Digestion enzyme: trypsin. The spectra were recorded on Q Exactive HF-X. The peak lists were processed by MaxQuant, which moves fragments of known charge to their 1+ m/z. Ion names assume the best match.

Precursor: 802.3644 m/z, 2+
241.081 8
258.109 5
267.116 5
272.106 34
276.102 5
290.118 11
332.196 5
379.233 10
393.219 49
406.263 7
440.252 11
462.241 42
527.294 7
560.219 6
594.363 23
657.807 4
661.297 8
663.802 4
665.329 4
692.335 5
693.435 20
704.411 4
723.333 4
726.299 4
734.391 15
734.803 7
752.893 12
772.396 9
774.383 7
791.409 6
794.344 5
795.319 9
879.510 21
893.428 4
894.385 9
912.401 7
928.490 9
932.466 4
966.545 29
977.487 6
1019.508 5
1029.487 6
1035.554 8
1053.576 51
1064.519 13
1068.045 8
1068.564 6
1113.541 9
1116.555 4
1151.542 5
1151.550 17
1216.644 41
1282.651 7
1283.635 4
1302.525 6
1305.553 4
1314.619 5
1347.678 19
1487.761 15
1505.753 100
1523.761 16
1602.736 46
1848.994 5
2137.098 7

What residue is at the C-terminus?
Arginine (R).

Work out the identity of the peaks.
393.22 y3 +PDR[Label:13C(6)], 560.22 y4 +S[Phospho], 692.34 y5 +K[Label:2H(4)], 791.41 y6 +V, 977.49 y7 +W, 1064.52 y8 +S, 1151.55 y9 +S, 1314.62 y10 +Y, 657.81 y10^2, 723.33 y11^2 +M, 290.12 b3 +GTM, 912.40 b8, 462.24 y4-H3PO4, 594.36 y5-H3PO4, 693.44 y6-H3PO4, 774.38 y6-NH3, 879.51 y7-H3PO4, 966.55 y8-H3PO4, 1053.58 y9-H3PO4, 527.29 y9-H3PO4^2, 1216.64 y10-H3PO4, 1347.68 y11-H3PO4, 272.11 b3-H2O, 795.32 b7-H2O, 894.39 b8-H2O, 1113.54 b10-H3PO4

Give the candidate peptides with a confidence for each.
* GTMYSSWVK[Label:2H(4)]S[Phospho]PDR[Label:13C(6)] | secure

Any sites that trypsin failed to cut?
None.

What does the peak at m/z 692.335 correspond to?
m/z 692.335 is identified as y5, representing the last 5 residues (KSPDR), charge 1+.

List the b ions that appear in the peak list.
b3 and b8.